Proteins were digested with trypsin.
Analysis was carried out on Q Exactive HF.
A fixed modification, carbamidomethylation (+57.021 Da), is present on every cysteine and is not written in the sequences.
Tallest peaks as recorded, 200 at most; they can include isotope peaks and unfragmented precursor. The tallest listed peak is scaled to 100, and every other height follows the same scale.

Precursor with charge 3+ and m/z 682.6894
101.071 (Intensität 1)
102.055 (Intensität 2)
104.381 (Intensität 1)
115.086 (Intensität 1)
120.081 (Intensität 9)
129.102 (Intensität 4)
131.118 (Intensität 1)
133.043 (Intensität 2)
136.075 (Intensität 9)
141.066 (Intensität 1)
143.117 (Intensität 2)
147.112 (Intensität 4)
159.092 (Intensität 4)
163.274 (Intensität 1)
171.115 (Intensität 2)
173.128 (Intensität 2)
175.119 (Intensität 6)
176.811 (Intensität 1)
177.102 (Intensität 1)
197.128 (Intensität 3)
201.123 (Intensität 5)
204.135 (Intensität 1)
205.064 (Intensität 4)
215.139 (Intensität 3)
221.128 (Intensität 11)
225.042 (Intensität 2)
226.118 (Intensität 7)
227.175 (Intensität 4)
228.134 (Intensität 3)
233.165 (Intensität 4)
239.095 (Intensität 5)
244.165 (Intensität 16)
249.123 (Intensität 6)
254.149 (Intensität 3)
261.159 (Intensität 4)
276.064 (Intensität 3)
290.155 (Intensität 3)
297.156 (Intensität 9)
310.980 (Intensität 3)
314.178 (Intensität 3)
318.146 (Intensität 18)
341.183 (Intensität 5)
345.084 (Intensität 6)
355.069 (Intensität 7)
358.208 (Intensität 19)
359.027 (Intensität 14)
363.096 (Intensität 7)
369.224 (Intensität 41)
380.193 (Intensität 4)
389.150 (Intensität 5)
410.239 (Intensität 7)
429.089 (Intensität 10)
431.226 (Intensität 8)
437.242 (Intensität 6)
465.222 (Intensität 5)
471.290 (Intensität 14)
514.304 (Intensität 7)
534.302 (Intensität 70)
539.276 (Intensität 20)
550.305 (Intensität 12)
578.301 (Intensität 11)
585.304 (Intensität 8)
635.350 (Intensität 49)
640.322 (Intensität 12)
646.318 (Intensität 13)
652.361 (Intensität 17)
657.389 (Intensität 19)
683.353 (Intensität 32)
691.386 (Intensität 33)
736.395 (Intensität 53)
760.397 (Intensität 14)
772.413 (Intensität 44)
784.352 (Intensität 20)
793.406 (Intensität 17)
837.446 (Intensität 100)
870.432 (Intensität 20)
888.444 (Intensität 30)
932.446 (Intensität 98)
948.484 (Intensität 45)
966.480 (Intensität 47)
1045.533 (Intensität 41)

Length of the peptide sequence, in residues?
A total of 18 residues.

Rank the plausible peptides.
TFTPQALEILCDSVLNPK
Conf.: 99%
Competing matches: none in contention

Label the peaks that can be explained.
y8 = 932.45 | y13^2+ = 736.40 | y7 = 772.41 | y9 = 1045.53 | b8 = 888.44 | b8-18 = 870.43 | y6 = 657.39 | y3 = 358.21 | internal PQALEI = 652.36 | y2 = 244.17 | y4 = 471.29 | b6 = 646.32 | a2 = 221.13 | internal PQA = 297.16 | imm F = 120.08 | internal PQAL = 410.24 | internal CDS = 363.10 | b2 = 249.12 | internal CDS-18 = 345.08 | internal LCD = 389.15 | y3-17 = 341.18 | y1 = 147.11 | y1-18 = 129.10 | imm C(cam) = 133.04 | imm E = 102.06 | imm Q = 101.07

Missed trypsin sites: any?
No site was missed.

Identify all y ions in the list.
y1, y2, y3, y4, y6, y7, y8, y9 and y13.